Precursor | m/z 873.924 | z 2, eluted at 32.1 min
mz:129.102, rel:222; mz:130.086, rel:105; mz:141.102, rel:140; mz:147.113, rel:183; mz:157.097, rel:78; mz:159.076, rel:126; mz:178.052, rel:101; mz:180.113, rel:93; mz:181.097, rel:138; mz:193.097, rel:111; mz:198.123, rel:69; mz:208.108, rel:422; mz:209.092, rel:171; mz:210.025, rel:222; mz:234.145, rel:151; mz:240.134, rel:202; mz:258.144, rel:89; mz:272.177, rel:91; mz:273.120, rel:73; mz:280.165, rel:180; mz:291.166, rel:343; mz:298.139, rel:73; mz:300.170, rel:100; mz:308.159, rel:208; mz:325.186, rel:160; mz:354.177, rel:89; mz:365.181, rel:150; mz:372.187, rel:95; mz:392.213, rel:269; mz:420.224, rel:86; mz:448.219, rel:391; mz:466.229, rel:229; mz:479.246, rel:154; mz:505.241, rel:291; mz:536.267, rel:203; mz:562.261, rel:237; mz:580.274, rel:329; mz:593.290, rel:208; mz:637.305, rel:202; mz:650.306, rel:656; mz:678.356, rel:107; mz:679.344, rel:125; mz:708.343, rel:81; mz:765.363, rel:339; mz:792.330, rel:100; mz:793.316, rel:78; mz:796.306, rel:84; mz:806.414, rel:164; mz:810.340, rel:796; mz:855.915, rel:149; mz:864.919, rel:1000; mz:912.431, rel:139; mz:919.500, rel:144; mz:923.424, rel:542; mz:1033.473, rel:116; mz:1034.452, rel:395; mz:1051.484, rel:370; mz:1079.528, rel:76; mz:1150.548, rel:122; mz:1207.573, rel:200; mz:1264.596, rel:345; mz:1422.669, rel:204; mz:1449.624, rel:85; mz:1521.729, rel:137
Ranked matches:
- QPVGTGGVQLC(cam)GGGSTGSK | 0.99
Intensity explained: 74% | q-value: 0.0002 | Source protein: Corneodesmosin (CDSN, Q15517) | Species: Homo sapiens | Neutral mass: 1745.833 Da | Residues whose order the peaks leave open: Q1-P2, G4-T5
Interpreted peaks: 129.102 [y1-H2O], 130.086 [y1-NH3], 147.113 [y1], 157.097 [VG internal], 159.076 [GT internal], 198.123 [a2], 208.108 [b2-H2O], 209.092 [b2-NH3], 234.145 [y2], 240.134 [VGT-H2O internal], 258.144 [VGT internal], 273.120 [GTGG internal], 291.166 [y3], 308.159 [b3-NH3], 325.186 [b3], 365.181 [b4-NH3], 392.213 [y4], 466.229 [b5-NH3], 479.246 [y5], 536.267 [y6], 580.274 [b7-NH3], 593.290 [y7], 650.306 [y8], 678.356 [b8-H2O], 679.344 [b8-NH3], 792.330 [y9-H2O], 793.316 [y9-NH3], 806.414 [b9-H2O], 810.340 [y9], 864.919 [p-H2O++], 919.500 [b10-H2O], 923.424 [y10], 1033.473 [y11-H2O], 1034.452 [y11-NH3], 1051.484 [y11], 1079.528 [b11-H2O], 1150.548 [y12], 1207.573 [y13], 1264.596 [y14], 1422.669 [y16], 1521.729 [y17]

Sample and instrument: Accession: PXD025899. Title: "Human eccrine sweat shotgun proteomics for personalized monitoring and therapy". organism=Homo sapiens. Conditions of this sample: run type: pooled QC. The peptides result from digestion with trypsin. Fragmentation was carried out by HCD, with Q Exactive Plus as the instrument.